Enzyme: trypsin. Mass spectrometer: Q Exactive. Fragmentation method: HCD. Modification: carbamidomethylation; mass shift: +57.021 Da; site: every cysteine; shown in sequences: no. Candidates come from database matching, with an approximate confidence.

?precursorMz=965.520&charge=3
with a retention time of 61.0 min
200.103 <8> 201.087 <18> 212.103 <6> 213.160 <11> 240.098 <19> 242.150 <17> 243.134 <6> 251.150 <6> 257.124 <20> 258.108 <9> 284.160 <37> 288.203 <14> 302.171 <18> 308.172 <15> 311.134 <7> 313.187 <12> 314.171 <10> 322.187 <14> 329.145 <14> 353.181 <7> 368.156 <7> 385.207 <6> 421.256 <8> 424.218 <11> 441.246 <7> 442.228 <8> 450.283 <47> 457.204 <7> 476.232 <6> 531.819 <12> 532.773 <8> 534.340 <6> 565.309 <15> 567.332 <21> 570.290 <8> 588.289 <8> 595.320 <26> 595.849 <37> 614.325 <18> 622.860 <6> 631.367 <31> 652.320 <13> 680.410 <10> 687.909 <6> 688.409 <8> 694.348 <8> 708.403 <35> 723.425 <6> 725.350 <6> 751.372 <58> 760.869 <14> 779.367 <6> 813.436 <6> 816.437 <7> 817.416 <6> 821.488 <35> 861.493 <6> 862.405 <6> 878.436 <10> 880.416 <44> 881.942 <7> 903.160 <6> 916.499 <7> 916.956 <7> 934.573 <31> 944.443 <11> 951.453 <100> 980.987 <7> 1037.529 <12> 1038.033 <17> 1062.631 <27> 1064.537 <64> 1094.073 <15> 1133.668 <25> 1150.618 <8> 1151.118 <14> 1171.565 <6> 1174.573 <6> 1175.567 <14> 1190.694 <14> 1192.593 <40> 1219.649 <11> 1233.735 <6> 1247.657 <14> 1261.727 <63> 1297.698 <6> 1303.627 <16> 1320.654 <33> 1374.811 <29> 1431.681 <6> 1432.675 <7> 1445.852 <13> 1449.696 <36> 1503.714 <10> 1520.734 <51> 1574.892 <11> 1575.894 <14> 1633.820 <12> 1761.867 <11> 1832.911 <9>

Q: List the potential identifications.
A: STLVGHLLLQAGAIAEQQLAEGEDKFR
How sure: 0.99

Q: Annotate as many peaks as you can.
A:
m/z 951.453: y8
m/z 1064.537: y9
m/z 1261.727: b13
m/z 751.372: y6
m/z 1520.734: y13
m/z 450.283: y3
m/z 880.416: y7
m/z 1192.593: y10
m/z 595.849: b12++
m/z 284.160: b3-H2O
m/z 1449.696: y12
m/z 708.403: b7
m/z 821.488: b8
m/z 1320.654: y11
m/z 631.367: b13++
m/z 934.573: b9
m/z 1374.811: b14
m/z 1062.631: b10
m/z 595.320: b6
m/z 1133.668: b11
m/z 567.332: b11++
m/z 257.124: int. QQ
m/z 240.098: int. EQ-H2O
m/z 302.171: b3
m/z 201.087: int. AE
m/z 242.150: int. LQ
m/z 1038.033: y19++ 13C
m/z 1303.627: y11-NH3
m/z 565.309: y4
m/z 308.172: int. GHL
m/z 1094.073: y20++
m/z 1247.657: y23++
m/z 322.187: y2
m/z 1190.694: b12
m/z 1151.118: y21++ 13C
m/z 329.145: int. AEQ
m/z 760.869: y13++
m/z 1175.567: y10-NH3
m/z 1575.894: b16 13C
m/z 1445.852: b15
m/z 652.320: y11-NH3++
m/z 531.819: b10++
m/z 1037.529: y19++
m/z 1633.820: y14
m/z 313.187: int. LQA
m/z 213.160: int. LV
m/z 1761.867: y16
m/z 1574.892: b16
m/z 680.410: a7
m/z 314.171: int. IAE
m/z 1503.714: y13-NH3
m/z 258.108: int. EQ
m/z 1832.911: y17
m/z 200.103: int. QA
m/z 1150.618: y21++
m/z 688.409: b14++ 13C
m/z 442.228: int. IAEQ
m/z 694.348: y5
m/z 588.289: y10-NH3++
m/z 532.773: y9++
m/z 421.256: int. GHLL
m/z 441.246: int. QQLA
m/z 916.956: y17++
m/z 980.987: y18++
m/z 311.134: int. AEQ-H2O
m/z 457.204: int. AEQQ
m/z 1432.675: y12-NH3
m/z 687.909: b14++
m/z 862.405: y7-H2O
m/z 1233.735: a13
m/z 476.232: y8++
m/z 817.416: y14++
m/z 725.350: y12++
m/z 723.425: b15++
m/z 251.150: int. HL
m/z 385.207: int. AIAE
m/z 1431.681: y12-H2O

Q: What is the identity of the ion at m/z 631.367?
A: The ion b13++ gives the peak at m/z 631.367; it corresponds to the first 13 residues (STLVGHLLLQAGA), charge 2+.

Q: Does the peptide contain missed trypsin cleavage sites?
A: No cut occurred after K25, so the count is 1.

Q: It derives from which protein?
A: Elongation factor 1-alpha (tuf, O27132, Methanothermobacter thermautotrophicus), residues 21 to 47.